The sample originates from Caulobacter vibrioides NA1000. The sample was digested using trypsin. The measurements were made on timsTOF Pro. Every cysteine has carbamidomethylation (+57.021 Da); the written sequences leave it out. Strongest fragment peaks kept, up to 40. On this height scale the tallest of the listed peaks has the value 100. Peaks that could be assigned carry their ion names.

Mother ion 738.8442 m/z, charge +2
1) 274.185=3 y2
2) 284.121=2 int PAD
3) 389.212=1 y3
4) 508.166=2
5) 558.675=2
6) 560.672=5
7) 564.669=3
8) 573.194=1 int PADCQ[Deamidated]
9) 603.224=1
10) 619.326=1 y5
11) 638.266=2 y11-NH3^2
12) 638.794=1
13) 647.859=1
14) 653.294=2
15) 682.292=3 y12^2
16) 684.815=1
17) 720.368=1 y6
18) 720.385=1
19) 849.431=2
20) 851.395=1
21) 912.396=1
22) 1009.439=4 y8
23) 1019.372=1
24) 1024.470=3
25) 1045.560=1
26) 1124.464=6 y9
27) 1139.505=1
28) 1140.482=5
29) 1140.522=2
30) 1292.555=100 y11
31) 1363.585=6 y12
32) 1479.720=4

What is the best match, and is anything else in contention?
LAPADCQ[Deamidated]TMVDVR (0.99)

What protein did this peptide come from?
chorismate mutase (CCNA_01173, A0A0H3C6N4), residues 12 to 24.